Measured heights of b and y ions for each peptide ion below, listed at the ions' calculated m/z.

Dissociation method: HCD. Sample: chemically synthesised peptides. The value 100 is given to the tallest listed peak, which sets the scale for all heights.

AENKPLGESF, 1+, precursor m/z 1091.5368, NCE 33
166.086 = 3 = y1
201.087 = 13 = b2
253.118 = 7 = y2
315.130 = 13 = b3
443.225 = 12 = b4
540.278 = 10 = b5
649.319 = 100 = y6
653.362 = 16 = b6
777.414 = 15 = y7
839.426 = 15 = b8
891.457 = 13 = y8
926.458 = 7 = b9

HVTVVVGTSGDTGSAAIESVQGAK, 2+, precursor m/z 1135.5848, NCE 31
147.113 = 6 = y1
218.150 = 4 = y2
237.135 = 100 = b2
275.171 = 12 = y3
338.182 = 29 = b3
403.230 = 20 = y4
437.251 = 45 = b4
502.298 = 6 = y5
536.319 = 73 = b5
589.330 = 25 = y6
635.388 = 37 = b6
684.841 = 4 = b15²⁺
692.409 = 12 = b7
718.373 = 24 = y7
720.360 = 12 = b16²⁺
793.457 = 12 = b8
831.457 = 18 = y8
841.423 = 6 = b18²⁺
880.489 = 6 = b9
902.494 = 14 = y9
973.531 = 6 = y10
1052.537 = 4 = b11
1060.563 = 4 = y11
1117.585 = 18 = y12
1218.632 = 22 = y13
1297.638 = 4 = b14
1368.675 = 4 = b15
1390.681 = 16 = y15
1439.713 = 8 = b16
1477.713 = 20 = y16
1552.797 = 4 = b17
1578.761 = 12 = y17
1635.782 = 49 = y18
1681.839 = 10 = b18
1734.850 = 31 = y19
1833.919 = 10 = y20
1932.987 = 6 = y21

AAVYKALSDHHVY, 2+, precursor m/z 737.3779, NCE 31
143.081 = 20 = b2
182.081 = 4 = y1
242.150 = 100 = b3
281.150 = 11 = y2
405.213 = 15 = b4
418.208 = 45 = y3
528.777 = 9 = b10²⁺
533.308 = 8 = b5
535.275 = 16 = y9²⁺
555.267 = 45 = y4
597.307 = 82 = b11²⁺
604.345 = 35 = b6
616.807 = 26 = y10²⁺
646.841 = 43 = b12²⁺
666.341 = 12 = y11²⁺
670.294 = 6 = y5
701.859 = 4 = y12²⁺
717.429 = 15 = b7
757.326 = 22 = y6
804.461 = 4 = b8
870.410 = 25 = y7
919.488 = 18 = b9
941.448 = 58 = y8
1056.547 = 63 = b10
1069.542 = 31 = y9
1193.606 = 5 = b11
1232.606 = 21 = y10
1331.674 = 3 = y11

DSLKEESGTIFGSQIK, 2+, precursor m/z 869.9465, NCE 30
147.113 = 31 = y1
203.066 = 18 = b2
260.197 = 29 = y2
316.150 = 11 = b3
388.255 = 14 = y3
444.245 = 16 = b4
474.219 = 5 = b9²⁺
475.287 = 19 = y4
530.761 = 3 = b10²⁺
532.309 = 62 = y5
573.288 = 61 = b5
604.296 = 5 = b11²⁺
632.806 = 4 = b12²⁺
676.322 = 3 = b13²⁺
679.377 = 71 = y6
702.330 = 38 = b6
712.375 = 100 = y13²⁺
768.917 = 28 = y14²⁺
789.362 = 12 = b7
792.461 = 21 = y7
796.894 = 3 = b15²⁺
812.433 = 27 = y15²⁺
846.384 = 4 = b8
893.509 = 13 = y8
947.432 = 8 = b9
950.531 = 44 = y9
1037.563 = 66 = y10
1060.516 = 17 = b10
1166.605 = 63 = y11
1207.584 = 8 = b11
1295.648 = 77 = y12
1351.638 = 2 = b13
1423.743 = 7 = y13
1479.696 = 2 = b14

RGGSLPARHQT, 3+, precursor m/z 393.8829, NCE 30
120.066 = 11 = y1
248.124 = 3 = y2
271.151 = 3 = b3
284.664 = 1 = b6²⁺
355.191 = 25 = y6²⁺
358.183 = 100 = b4
385.183 = 4 = y3
398.233 = 53 = b8²⁺
466.762 = 46 = b9²⁺
471.267 = 48 = b5
512.270 = 1 = y10²⁺
530.792 = 7 = b10²⁺
541.284 = 5 = y4
612.321 = 17 = y5
639.357 = 4 = b7
709.374 = 46 = y6
795.458 = 5 = b8